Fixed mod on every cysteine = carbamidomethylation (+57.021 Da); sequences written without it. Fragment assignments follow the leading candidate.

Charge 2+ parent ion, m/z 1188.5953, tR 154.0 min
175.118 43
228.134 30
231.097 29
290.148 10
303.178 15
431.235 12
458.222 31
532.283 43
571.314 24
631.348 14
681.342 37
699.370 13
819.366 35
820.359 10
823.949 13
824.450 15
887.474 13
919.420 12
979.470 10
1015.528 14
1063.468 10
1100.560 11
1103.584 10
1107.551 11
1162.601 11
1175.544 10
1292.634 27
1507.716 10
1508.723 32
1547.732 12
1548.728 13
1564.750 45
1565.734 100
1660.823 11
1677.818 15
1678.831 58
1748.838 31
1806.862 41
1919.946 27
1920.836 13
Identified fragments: y1 175.118, y2 303.178, y3 431.235, y4 532.283, y5 631.348, y7 887.474, y8 1015.528, y9 1162.601, y12 1507.716, y13 1564.750, y14 1677.818, b2 231.097, b4 458.222, b5 571.314, b6 699.370, y13-NH3 1547.732, y14-NH3 1660.823, y13-NH3 isotope 1548.728
Best match: TELNIQLGSEEFQQQVTQQR - 0.99
PTMs: none
Molecular formula: C100H162N30O37
Monoisotopic mass: 2375.1717 Da
Cleavages seen: 14 of 19
Observed mass: 2375.176 Da
Stretches of unproven order: T1-E2, L3-N4, S9-E11

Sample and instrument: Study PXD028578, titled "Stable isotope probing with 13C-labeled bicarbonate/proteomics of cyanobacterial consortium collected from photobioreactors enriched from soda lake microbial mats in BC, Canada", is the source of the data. Material from Phormidium sp. OSCR was analysed. Conditions of this sample: material: cell pellet; treatment: 13C-bicarbonate (2% 13C); setting: stirred photobioreactor, 16:8 h light:dark. Proteolysis: trypsin. MS instrument: Q Exactive | fragmentation: HCD.